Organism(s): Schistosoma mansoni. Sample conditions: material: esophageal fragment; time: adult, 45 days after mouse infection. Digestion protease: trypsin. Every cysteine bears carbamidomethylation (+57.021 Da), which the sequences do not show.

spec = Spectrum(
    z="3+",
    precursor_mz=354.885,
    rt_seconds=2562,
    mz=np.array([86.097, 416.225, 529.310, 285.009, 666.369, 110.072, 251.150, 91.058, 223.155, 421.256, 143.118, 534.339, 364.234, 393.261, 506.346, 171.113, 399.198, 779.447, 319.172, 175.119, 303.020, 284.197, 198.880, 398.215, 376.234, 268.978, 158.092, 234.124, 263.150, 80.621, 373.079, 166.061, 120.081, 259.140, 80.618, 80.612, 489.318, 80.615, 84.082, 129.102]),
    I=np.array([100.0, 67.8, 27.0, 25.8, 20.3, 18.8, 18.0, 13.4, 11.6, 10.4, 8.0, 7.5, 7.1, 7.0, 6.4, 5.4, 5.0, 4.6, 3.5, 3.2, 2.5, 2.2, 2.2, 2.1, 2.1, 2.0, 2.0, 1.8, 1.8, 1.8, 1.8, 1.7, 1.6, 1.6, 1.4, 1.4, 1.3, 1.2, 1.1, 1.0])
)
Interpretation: IGILHIPSGR, probability 99%
Formula: C48H83N15O12
Calculated monoisotopic mass: 1061.6346 Da
Explained intensity: 82%
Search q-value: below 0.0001
Measured neutral mass: 1061.633 Da
Labelled peaks:
86.097 → immonium L/I
416.225 → y4
529.310 → y5
666.369 → y6
110.072 → immonium H
251.150 → int. LH
223.155 → int. LH-CO
421.256 → int. GILH
143.118 → a2
534.339 → b5
364.234 → int. ILH
506.346 → a5
171.113 → b2
399.198 → y4-NH3
779.447 → y7
319.172 → y3
175.119 → y1
284.197 → b3
398.215 → y4-H2O
158.092 → y1-NH3